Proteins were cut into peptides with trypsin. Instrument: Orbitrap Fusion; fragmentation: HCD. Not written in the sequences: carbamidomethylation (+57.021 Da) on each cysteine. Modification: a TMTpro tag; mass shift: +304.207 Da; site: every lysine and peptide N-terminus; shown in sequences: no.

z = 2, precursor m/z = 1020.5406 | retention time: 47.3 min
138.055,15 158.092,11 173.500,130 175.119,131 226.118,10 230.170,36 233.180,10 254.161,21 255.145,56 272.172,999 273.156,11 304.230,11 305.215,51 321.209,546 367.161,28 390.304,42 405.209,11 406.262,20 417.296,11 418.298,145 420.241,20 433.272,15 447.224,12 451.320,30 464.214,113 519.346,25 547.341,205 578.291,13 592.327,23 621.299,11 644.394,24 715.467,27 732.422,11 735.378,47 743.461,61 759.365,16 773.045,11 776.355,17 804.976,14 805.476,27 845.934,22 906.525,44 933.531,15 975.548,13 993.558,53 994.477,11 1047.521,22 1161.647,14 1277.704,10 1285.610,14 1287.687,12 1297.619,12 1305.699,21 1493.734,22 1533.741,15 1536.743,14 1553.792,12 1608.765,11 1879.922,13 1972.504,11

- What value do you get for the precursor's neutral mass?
  2039.067 Da, obtained as 2 × (m/z − 1.00728).

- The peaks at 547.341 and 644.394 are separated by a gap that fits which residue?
  Here the gap is 97.053, a match for proline (P) with its residue mass of 97.053.

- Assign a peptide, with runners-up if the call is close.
  1. LEPVYSPAGSPPPGDPR (confidence 0.99)

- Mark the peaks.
  158.092 y_1-NH3
175.119 y_1
226.118 int PAG
254.161 y_2-H2O
255.145 y_2-NH3
272.172 y_2
305.215 cleaved tag
367.161 int PPGD
390.304 a_1
418.298 b_1
447.224 int PVYS
464.214 int PPPGD
519.346 a_2
547.341 b_2
621.299 y_6-NH3
644.394 b_3
715.467 a_4
735.378 y_7
743.461 b_4
906.525 b_5
975.548 b_6-H2O
993.558 b_6
1047.521 y_11
1161.647 b_8
1277.704 a_10
1287.687 b_10-H2O
1297.619 y_13
1305.699 b_10
1493.734 y_15

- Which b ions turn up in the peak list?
  b1, b2, b3, b4, b5, b6, b8 and b10.

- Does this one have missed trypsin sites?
  Zero.